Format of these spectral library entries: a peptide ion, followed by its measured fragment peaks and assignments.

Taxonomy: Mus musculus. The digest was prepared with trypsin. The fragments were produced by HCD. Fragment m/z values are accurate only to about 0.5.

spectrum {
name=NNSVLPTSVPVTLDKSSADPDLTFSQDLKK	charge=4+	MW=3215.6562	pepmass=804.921
1398.75   3;
1346.30   7;
1345.44   9 y25++;
1297.79   5;
1296.90   7 y24++;
1292.69   12 y11 isotope;
1291.69   17 y11;
1247.29   8;
1246.34   12 y23++;
1155.22   5;
1154.26   54;
1153.38   100 y21++;
1145.34   5;
1144.34   8;
1104.89   3 y20++;
1080.65   4 y9 isotope;
1079.70   5 y9;
1055.35   5 y19++;
1015.56   7;
1014.53   11;
1004.81   3 y18++;
967.50   4 y8 isotope;
966.58   6 y8;
947.92   3 y17++;
935.77   13;
935.04   20 y26+++;
928.94   3;
898.06   30;
897.40   56 y25+++;
891.55   6;
865.45   6 y7;
795.69   3;
769.37   12 y21+++;
718.43   5 y6;
700.04   7;
673.37   6;
654.44   3;
647.58   3;
646.60   16 y11++;
528.26   6 b5;
526.31   3;
511.27   3 b5-NH3;
510.28   3 b5-H2O;
498.29   4;
480.31   6;
470.30   3;
415.22   11 b4;
398.17   9;
397.22   24 b4-H2O;
385.25   13;
367.23   14;
357.25   8;
316.15   10 b3;
299.11   7;
298.18   25 b3-H2O;
286.16   6;
268.15   6;
229.12   21 b2;
212.12   6 b2-NH3;
199.20   7;
187.10   4;
184.11   5;
171.11   3;
129.15   3 y1-H2O
}
Match confidence: 0.99

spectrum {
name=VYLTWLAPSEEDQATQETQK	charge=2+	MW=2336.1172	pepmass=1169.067
1562.67   10 y14 isotope;
1561.82   15 y14;
1491.61   50 y13 isotope;
1490.65   100 y13;
1394.71   11;
1337.01   8;
1335.67   9;
1306.56   11 y11;
1300.19   10;
1177.71   14;
1160.57   12;
1134.34   15;
1126.17   16;
1099.46   10;
1098.20   9;
1048.41   11 y9;
1013.91   14;
987.57   11;
984.64   10;
934.58   16 y8 isotope;
933.56   27 y8;
917.29   10;
916.28   15;
847.45   13 b7;
830.39   18 b7-H2O isotope;
829.37   47 b7-H2O;
823.57   14;
809.97   14;
805.48   13 y7;
781.52   33 y14++;
748.37   34 a6;
745.96   36 y13++;
734.34   38 y6;
731.46   17;
716.46   32;
677.38   25;
663.34   29 b5;
659.41   24;
645.27   27;
635.26   24 a5;
633.28   20 y5;
572.26   26;
568.24   18;
558.17   17;
546.25   31;
532.23   16;
514.25   22;
482.27   14;
477.23   27 b4;
472.14   9;
470.24   16;
459.27   29 b4-H2O;
401.19   27;
383.25   15;
378.07   8;
376.25   21 y3 or b3;
369.10   11;
360.28   16;
300.21   11;
288.15   29;
263.08   27 b2;
258.03   11;
235.15   10 a2;
159.02   8 imm. W
}
Match confidence: 0.99

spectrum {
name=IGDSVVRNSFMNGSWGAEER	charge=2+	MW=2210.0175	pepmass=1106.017
1389.57   2;
1371.79   4;
1303.66   2 b12-NH3;
1298.94   2;
1252.54   2;
1247.06   2;
1207.58   2;
1136.50   5 y10;
1119.47   3 y10-NH3;
1109.13   4;
1108.04   35;
1098.69   13;
1098.06   43;
1097.32   29 precursor-H2O++;
1089.23   4;
1088.41   4;
1074.78   5;
993.55   3;
964.48   37;
963.77   100 y17++;
955.45   3;
954.77   5;
949.13   4;
891.46   4 y8;
861.38   3;
850.66   3;
845.52   6;
843.46   3;
841.54   4 b8;
769.93   3;
762.31   3;
761.41   3;
747.34   3 y6;
716.54   4;
700.97   3;
675.31   2;
672.70   3;
667.93   2;
662.98   2;
614.01   3;
603.32   2;
586.51   2;
578.07   2;
561.33   2 y5;
557.37   3;
525.57   2;
513.27   2;
487.24   3 y4-NH3;
486.34   2 y4-H2O;
472.19   2;
470.02   2;
431.24   2;
430.26   4;
399.02   2;
359.24   2;
305.17   2;
304.14   12 y2;
284.10   4;
282.33   2;
246.05   2;
241.04   2;
175.09   14 y1;
159.05   2 imm. W;
129.12   2
}
Match confidence: 0.99

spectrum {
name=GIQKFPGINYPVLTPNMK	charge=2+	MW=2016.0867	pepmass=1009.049
1444.82   43 y13 isotope;
1443.74   56 y13;
1442.86   8;
1440.65   16;
1426.77   8 y13-NH3;
1357.59   13;
1270.07   15;
1265.59   8;
1260.42   8;
1194.96   8;
1176.60   12 y10;
1156.09   10;
1154.86   8;
1150.49   10;
1118.41   15 b10;
1067.70   13;
1062.70   16 y9;
1060.21   16;
1000.69   14;
957.30   12;
955.46   12 b9;
940.45   11;
924.09   15 y16++;
915.41   19;
909.55   11;
899.61   48 y8;
861.59   12;
860.17   13 y15++;
854.35   17;
846.98   10;
823.28   14;
795.62   11;
765.59   9;
763.94   8;
738.32   10;
722.54   13 y13++;
703.35   12 y6;
696.34   9;
688.62   11;
665.76   8;
664.93   13;
647.31   9;
590.31   22 y5;
575.17   29 b5 isotope;
574.32   100 b5;
556.32   38 b5-H2O;
546.29   19 a5;
545.07   18;
496.30   13;
490.26   10 y4 isotope;
489.30   53 y4;
427.19   31 b4;
404.29   9;
325.32   9;
299.16   33 b3;
257.09   13;
240.05   27;
239.09   14;
217.23   9;
199.02   9;
175.06   8;
171.09   14 b2;
143.18   14 a2;
129.11   18 y1-H2O
}
Match confidence: 0.99

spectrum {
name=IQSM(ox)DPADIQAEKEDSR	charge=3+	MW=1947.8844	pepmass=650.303
1359.79   2 y12 isotope;
1358.65   2 y12;
1190.58   1 y10;
1168.72   2;
1140.52   1;
1076.56   2 y9 isotope;
1075.53   6 y9;
1074.46   5;
1057.39   2;
1049.65   4;
1000.28   2;
988.55   4;
962.43   8 y8;
950.58   5;
911.58   10;
910.89   5;
910.11   4;
861.74   50;
855.44   18;
854.52   41 y15++;
853.46   13;
852.59   15;
834.41   11 y7;
798.40   18;
797.62   100;
788.66   7;
737.53   18 y13++;
724.85   7;
723.98   44;
679.99   42 y12++;
674.55   36;
617.56   9;
607.00   16;
600.76   9;
596.08   13 y10++;
586.36   6;
568.82   28;
558.77   6;
551.41   6;
538.43   7 y9++;
488.21   7 y4-H2O;
486.30   17;
459.34   5;
449.95   8;
441.20   6;
429.07   6;
381.60   4;
375.10   5;
358.93   9;
356.21   4;
355.19   4;
327.94   3;
262.15   13 y2;
243.88   5;
242.11   16 b2;
228.12   16;
227.25   4;
225.11   6 b2-NH3;
199.10   3;
175.09   10 y1;
143.08   5;
135.99   5;
131.14   11;
129.13   13
}
Match confidence: 0.99

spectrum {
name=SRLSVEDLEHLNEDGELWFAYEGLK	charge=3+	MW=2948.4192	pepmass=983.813
1428.77   10 y12 isotope;
1427.74   19 y12;
1354.09   12 y23++;
1330.91   13;
1329.68   15;
1317.74   16;
1303.67   22;
1302.76   26;
1282.15   12;
1255.77   9 y10;
1252.87   9 b21++;
1241.86   15;
1238.96   9;
1237.75   10;
1171.74   33;
1170.77   17;
1136.12   18;
1126.63   15 y9;
1103.42   19;
1100.39   15;
1070.39   16;
1062.14   20 b18++;
1035.23   15;
1030.48   24 b9 isotope;
1029.55   36 b9;
1013.48   26 y8;
978.23   100 precursor-H2O+++;
969.26   56 b17++;
960.76   21;
955.33   18;
912.59   38 b16++;
899.12   16;
874.07   13;
867.07   12;
844.30   13;
820.57   16;
819.67   32 b14++;
795.32   12;
787.45   24 b7;
762.11   25 b13++;
759.42   14 a7;
755.57   11;
739.81   10;
697.64   36 b12++;
683.18   18;
681.37   14;
680.40   15 y6;
640.58   27;
609.43   16 y5;
584.88   20;
583.99   65 b10++;
569.90   10;
521.40   13;
515.95   15;
511.47   9;
446.27   18 y4;
386.96   10;
311.12   10;
260.11   12 y2;
244.12   12 b2;
173.12   15;
147.10   12 y1;
136.09   11 imm. Y;
129.12   10 y1-H2O
}
Match confidence: 0.99